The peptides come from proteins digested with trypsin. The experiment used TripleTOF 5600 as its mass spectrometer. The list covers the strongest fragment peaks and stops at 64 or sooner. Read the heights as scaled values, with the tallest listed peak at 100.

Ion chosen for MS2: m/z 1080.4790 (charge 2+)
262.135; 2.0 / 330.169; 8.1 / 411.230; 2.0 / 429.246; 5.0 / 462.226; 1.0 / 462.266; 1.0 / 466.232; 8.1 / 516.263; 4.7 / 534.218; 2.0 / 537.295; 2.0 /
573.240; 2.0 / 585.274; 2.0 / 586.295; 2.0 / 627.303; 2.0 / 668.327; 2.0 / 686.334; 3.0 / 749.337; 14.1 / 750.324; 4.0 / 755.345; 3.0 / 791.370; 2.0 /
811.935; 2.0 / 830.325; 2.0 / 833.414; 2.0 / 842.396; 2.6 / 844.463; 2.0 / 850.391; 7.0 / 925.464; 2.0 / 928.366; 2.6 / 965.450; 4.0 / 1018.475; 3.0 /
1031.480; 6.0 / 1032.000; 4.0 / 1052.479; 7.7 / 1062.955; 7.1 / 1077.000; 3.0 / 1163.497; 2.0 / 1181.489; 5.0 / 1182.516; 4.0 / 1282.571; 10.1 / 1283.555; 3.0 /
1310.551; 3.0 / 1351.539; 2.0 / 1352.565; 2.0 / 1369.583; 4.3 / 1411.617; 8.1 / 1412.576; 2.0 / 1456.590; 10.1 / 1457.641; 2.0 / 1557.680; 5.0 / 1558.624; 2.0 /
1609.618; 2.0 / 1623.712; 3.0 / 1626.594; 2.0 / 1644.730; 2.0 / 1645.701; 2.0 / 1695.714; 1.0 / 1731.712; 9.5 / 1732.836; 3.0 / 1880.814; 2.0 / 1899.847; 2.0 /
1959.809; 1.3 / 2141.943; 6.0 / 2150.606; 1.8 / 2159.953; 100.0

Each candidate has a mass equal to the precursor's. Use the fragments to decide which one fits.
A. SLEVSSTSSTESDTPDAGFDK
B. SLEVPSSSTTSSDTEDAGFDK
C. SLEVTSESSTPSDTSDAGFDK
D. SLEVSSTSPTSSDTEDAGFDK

It's A: SLEVSSTSSTESDTPDAGFDK.

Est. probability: 0.99
Identified fragments: 262.135 y2, 466.232 y4, 749.337 y7, 850.391 y8, 1181.489 y11, 1369.583 y13, 1456.590 y14, 1557.680 y15, 1731.712 y17, 1959.809 y19, 330.169 b3, 516.263 b5, 791.370 b8, 1310.551 b13, 1411.617 b14, 1623.712 b16, 1163.497 y11-H2O, 1351.539 y13-H2O, 1352.565 y13-NH3, 411.230 b4-H2O, 686.334 b7-H2O, 1880.814 b19-H2O